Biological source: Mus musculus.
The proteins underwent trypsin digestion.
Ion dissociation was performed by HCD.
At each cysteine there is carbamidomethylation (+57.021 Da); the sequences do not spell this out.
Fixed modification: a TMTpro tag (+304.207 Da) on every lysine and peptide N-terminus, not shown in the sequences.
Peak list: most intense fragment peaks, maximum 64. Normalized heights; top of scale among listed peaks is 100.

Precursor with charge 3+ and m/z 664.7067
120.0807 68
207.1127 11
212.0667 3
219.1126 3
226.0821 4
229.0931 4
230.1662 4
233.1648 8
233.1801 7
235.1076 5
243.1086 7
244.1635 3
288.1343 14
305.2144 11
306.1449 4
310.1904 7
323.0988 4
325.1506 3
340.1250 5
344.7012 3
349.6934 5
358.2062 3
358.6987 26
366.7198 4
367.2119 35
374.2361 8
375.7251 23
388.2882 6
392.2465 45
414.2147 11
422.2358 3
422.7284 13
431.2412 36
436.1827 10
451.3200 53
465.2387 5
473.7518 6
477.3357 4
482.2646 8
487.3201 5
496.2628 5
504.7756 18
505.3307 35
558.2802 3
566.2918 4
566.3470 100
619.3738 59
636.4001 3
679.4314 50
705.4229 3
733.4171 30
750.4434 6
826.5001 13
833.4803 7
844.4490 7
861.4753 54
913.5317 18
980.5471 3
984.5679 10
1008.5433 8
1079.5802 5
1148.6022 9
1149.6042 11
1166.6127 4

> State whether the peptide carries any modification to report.
No.

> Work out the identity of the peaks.
y1 +K 451.3200, y2 +D 566.3470, y3 +I 679.4314, y4 +F 826.5001, y5 +S 913.5317, y6 +A 984.5679, b1 +S 392.2465, b2 +L 505.3307, b3 +N 619.3738, b4 +N 733.4171, b5 +Q 861.4753, b6 +F 1008.5433, b7 +A 1079.5802, b8 +S 1166.6127, b2-H2O 487.3201, b5-NH3 844.4490, b8-H2O 1148.6022, a2 477.3357, a4 705.4229, a5 833.4803, a6 980.5471, int SF-CO 207.1127, int FA 219.1126, int NN 229.0931, int SF 235.1076, int NQ 243.1086, int FAS-H2O 288.1343, int FAS 306.1449, F immonium 120.0807, whole tag 305.2144, b8-H2O 13C 1149.6042

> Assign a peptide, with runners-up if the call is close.
SLNNQFASFIDK
Posterior probability: 0.99
Other contenders: -

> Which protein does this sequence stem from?
Keratin, type II cytoskeletal 1 (KRT1, P04264, Homo sapiens), residues 186 to 197 (other genes whose proteins hold it: 1).

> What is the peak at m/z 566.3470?
Peak at m/z 566.3470, assigned y2: the last 2 residues (DK), charge 1+.

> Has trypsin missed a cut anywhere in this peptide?
Missed sites: 0.